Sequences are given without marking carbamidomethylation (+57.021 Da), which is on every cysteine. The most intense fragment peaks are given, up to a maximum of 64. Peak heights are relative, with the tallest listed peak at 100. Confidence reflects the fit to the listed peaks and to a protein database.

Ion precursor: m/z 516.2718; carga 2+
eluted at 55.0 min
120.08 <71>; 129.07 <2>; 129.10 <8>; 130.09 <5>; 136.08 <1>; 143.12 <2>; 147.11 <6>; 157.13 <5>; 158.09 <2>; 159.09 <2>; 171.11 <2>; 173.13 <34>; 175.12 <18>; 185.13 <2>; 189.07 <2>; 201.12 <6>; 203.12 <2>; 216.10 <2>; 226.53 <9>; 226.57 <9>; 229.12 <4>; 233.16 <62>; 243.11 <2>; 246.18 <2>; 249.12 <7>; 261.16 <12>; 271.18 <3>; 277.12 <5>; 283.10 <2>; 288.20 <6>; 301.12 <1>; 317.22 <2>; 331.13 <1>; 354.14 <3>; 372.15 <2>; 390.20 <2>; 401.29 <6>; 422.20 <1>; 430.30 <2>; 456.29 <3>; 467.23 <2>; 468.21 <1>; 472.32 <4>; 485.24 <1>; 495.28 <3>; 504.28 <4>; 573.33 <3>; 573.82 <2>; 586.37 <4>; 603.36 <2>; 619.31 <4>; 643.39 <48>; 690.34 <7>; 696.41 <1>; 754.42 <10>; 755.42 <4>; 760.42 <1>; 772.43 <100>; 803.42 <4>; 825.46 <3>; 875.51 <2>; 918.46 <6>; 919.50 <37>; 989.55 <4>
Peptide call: IDIADLSER
Estimated confidence: very likely, 90%
Mods: none; Calculated monoisotopic mass: 1030.5295 Da; Mass error: -0.4 ppm; Share of listed intensity explained: 10%; Bonds covered: 6 of 8; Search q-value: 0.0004; Order taken from the database: L6-E8
Marked peaks: y1 at 175.12, y4 at 504.28, y5 at 619.31, y6 at 690.34, y7 at 803.42, y8 at 918.46, b2 at 229.12, y1-NH3 at 158.09, a2 at 201.12
Another precursor seems to contribute: LGMVGVNGSKFPAIR, 3+, precursor 515.96. Ions: b2 at 171.11, y2 at 288.20, y4 at 456.29, y5 at 603.36, y8 at 875.51, y9 at 989.55

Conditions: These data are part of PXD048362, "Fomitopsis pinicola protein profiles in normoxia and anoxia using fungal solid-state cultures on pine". This sample is of Fomitopsis pinicola origin. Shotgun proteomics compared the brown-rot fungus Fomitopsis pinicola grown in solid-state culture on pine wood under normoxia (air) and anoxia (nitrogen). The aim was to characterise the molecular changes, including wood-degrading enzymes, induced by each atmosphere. The digest was prepared with trypsin. The mass spectrometer was Orbitrap Exploris 480.